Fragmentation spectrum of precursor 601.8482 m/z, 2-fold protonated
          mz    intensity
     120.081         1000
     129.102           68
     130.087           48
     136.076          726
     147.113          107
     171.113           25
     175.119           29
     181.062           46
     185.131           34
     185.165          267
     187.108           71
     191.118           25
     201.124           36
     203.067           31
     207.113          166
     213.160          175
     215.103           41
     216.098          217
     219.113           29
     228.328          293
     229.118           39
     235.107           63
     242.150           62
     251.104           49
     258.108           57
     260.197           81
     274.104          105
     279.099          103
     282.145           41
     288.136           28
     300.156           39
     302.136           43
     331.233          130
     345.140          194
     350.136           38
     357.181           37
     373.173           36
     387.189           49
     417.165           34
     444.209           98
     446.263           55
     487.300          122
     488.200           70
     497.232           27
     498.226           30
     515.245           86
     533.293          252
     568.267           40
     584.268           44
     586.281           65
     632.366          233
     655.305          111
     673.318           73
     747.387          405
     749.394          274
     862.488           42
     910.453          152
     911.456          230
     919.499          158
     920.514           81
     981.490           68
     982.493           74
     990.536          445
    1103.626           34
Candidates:
1) VLAGLFDIAQR [secure]
Formula: C55H91N15O15 | Precursor error: -0.1 ppm | Bonds covered: 7 of 10 | Organism: Kingella kingae | Neutral mass: 1201.682 Da | Residues the ladder does not order: F6-D7, I8-Q10
What each peak is:
120.08 → Imm-F
175.12 → y1
185.17 → a2
213.16 → b2
242.15 → int. LAG
300.16 → int. DIA
487.30 → y4
749.39 → y6
862.49 → y7
919.50 → y8
990.54 → y9
1103.63 → y10
Likely also present: SQEVAASFAYDVSDALK (3+), giving y1 147.11, b2 216.10, y2 260.20, y3 331.23, b3 345.14, b4 444.21, y4 446.26, b5 515.25, y5 533.29, b6 586.28, y6 632.37, b7 673.32, y7 747.39, y8 910.45, y9 981.49

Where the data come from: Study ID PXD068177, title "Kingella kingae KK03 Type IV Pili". organism=Kingella kingae PYKK081. Proteomic identification of proteins in purified type IV pili from wild-type Kingella kingae strain KK03, used to find the minor pilins that make up the pilus. A single pilus preparation was analysed; the rest of the study used genetics, adherence, motility and transformation assays. Recorded for this sample: strain: KK03; genotype: wild type; material: purified type IV pili; medium: chocolate agar. The enzyme used for digestion was trypsin. The data come from Orbitrap Exploris 480.